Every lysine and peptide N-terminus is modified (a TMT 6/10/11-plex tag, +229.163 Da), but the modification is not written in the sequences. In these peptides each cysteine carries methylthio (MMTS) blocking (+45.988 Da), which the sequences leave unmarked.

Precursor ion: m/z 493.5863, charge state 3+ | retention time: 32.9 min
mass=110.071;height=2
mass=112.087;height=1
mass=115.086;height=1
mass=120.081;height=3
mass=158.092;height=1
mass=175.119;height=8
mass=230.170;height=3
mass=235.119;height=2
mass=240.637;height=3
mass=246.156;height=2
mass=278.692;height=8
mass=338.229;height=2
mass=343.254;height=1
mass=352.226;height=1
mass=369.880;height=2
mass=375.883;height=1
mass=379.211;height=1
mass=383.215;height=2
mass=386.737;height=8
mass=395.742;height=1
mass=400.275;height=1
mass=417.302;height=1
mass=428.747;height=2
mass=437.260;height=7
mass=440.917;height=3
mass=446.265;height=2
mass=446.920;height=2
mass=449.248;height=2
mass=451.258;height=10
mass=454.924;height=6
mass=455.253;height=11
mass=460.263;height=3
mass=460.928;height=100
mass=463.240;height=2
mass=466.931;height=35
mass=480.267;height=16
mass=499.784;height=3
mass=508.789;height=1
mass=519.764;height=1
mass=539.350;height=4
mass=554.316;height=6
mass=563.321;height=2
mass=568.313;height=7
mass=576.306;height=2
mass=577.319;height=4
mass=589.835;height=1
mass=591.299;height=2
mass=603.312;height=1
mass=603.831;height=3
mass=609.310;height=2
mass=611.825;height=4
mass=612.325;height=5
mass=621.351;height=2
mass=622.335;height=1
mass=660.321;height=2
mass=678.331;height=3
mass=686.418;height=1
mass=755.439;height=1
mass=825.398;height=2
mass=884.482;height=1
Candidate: IGRFS[+79.9663]EPHAR - 0.99
Modifications: phosphorylation on S5
Chemical formula: C59[13C]4H101N19[15N]O19P
Theoretical neutral mass: 1477.7394 Da
Precursor error: -1.6 ppm
Matched intensity: 64%
Bond coverage: 9 of 9
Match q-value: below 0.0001
Fragment annotation: p-H3PO4+++ 460.928, y(4) 480.267, b(6)-H3PO4++ 451.258, b(5)-H3PO4++ 386.737, y(1) 175.119, b(3)++ 278.692, b(8)-H3PO4++ 568.313, b(3)-NH3 539.350, y(6)-H3PO4 678.331, b(7)-H3PO4++ 499.784, imm F 120.081, y(4)++ 240.637, cleaved tag 230.170, b(9)-H3PO4++ 603.831, y(2) 246.156, y(5) 609.310, y(5)-H2O 591.299, y(7)-H3PO4 825.398, y(3) 383.215, y(4)-NH3 463.240, imm H 110.071, PH internal 235.119, b(1) 343.254, imm R-NH3 112.087, b(4)-NH3 686.418, b(2) 400.275, b(4)++ 352.226, y(1)-NH3 158.092, y(9)-H3PO4++ 519.764

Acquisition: Organism of origin: Mus musculus. Sample conditions: strain: C57BL/6J; material: quadriceps muscle; extract: TiO2 phosphopeptide enrichment (acetyl-lysine flow-through); sex: female; mixed groups: young, aged, aged + Corylin, pooled reference. The digestion used trypsin. The instrument in this experiment was Orbitrap Fusion Lumos.